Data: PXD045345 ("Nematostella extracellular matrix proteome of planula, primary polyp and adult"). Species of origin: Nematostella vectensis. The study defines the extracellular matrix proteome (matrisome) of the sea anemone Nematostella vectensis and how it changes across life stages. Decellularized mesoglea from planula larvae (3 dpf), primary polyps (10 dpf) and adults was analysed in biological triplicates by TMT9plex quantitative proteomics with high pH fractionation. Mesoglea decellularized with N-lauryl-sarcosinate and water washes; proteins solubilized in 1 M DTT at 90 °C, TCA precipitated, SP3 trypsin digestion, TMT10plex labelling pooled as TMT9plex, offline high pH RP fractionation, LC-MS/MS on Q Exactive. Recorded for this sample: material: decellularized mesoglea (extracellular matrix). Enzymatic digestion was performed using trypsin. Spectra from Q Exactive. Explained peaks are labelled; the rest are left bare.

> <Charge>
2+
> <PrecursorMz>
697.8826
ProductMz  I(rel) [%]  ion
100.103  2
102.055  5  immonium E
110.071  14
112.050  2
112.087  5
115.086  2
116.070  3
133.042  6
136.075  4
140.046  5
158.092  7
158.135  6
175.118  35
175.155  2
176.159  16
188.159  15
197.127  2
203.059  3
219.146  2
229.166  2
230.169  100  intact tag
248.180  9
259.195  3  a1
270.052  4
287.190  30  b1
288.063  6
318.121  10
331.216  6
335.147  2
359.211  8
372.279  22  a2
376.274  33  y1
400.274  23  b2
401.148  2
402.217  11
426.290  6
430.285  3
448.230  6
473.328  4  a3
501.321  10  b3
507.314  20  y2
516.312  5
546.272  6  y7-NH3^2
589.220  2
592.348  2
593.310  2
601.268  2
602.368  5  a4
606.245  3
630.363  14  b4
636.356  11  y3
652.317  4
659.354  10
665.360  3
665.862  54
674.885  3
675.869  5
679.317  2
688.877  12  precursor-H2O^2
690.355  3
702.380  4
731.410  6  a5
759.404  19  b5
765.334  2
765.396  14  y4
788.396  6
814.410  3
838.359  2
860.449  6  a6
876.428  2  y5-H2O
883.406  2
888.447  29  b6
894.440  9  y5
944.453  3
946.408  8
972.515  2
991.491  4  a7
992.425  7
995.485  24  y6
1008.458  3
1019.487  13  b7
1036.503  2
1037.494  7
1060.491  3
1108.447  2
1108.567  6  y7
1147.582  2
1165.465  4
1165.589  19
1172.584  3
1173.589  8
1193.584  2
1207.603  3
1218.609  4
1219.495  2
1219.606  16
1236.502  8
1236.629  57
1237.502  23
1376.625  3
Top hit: [TMT6plex]-GITEEQ[Deamidated]MK[TMT6plex]
Probability correct: 0.99
Lower-ranked matches: none in contention
Modifications: a TMT 6/10/11-plex tag on the N-terminus, deamidation on Q6 and a TMT 6/10/11-plex tag on K8
Theoretical neutral mass: 1393.7529 Da
Precursor mass error: -1.6 ppm
Backbone bonds with an ion: 7 of 7
Precursor neutral mass: 1393.751 Da
Order taken from the database: none